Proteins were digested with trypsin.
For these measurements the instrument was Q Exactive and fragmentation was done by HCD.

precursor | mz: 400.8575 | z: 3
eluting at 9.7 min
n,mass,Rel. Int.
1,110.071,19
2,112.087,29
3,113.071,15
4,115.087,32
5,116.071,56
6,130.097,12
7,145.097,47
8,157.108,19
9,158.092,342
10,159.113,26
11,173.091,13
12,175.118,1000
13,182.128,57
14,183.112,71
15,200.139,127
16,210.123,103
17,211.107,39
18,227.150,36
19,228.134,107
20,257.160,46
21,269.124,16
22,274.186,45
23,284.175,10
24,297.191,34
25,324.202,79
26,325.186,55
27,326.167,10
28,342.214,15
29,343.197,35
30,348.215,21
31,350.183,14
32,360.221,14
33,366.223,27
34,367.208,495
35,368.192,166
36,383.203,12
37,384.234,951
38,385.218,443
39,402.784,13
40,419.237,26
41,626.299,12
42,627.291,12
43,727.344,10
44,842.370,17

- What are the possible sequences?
  TASVDTNHAER [95%]

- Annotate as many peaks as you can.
  Imm-H 110.071, Imm-R-NH3 112.087, a2 145.097, y1-H2O 157.108, y1-NH3 158.092, b2 173.091, y1 175.118, y5 626.299, y6 727.344, y7 842.370